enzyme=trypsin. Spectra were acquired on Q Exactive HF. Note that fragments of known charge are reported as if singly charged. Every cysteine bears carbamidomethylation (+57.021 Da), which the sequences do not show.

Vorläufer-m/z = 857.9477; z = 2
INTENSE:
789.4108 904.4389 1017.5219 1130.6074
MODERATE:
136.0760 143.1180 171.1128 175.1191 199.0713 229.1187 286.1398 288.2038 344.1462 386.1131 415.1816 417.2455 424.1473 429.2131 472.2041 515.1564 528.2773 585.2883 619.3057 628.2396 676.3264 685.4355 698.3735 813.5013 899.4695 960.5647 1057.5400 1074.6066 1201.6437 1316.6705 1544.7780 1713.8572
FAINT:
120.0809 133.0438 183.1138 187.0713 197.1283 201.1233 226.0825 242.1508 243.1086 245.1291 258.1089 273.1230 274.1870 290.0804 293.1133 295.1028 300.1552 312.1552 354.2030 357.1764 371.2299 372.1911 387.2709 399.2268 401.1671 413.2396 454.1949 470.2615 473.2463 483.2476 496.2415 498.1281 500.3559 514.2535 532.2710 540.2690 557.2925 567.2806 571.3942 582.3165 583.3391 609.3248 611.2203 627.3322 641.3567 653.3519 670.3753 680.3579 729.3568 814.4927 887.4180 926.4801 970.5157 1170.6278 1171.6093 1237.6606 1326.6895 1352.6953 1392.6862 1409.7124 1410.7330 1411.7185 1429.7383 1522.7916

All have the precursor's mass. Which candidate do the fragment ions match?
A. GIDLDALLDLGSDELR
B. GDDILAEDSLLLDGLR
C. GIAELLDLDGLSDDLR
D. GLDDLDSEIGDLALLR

Choice A, GIDLDALLDLGSDELR. Compare the matched b and y ions: 20 for A, 7 for B, 5 for C and 9 for D.

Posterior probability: 0.99
Peak assignments:
- 143.1180: a2
- 171.1128: b2
- 175.1191: y1
- 187.0713: int(DA)
- 201.1233: int(ID-28)
- 229.1187: int(ID)
- 286.1398: b3
- 288.2038: y2
- 300.1552: int(LDA)
- 344.1462: int(DLD)
- 371.2299: a4
- 399.2268: b4
- 413.2396: int(LDAL)
- 415.1816: int(DLDA)
- 417.2455: y3
- 496.2415: b5-18
- 514.2535: b5
- 532.2710: y4
- 557.2925: y10-17^2
- 567.2806: b6-18
- 585.2883: b6
- 619.3057: y5
- 670.3753: a7
- 676.3264: y6
- 680.3579: b7-18
- 698.3735: b7
- 789.4108: y7
- 887.4180: y8-17
- 904.4389: y8
- 926.4801: b9
- 1017.5219: y9
- 1130.6074: y10
- 1201.6437: y11
- 1316.6705: y12
- 1544.7780: y14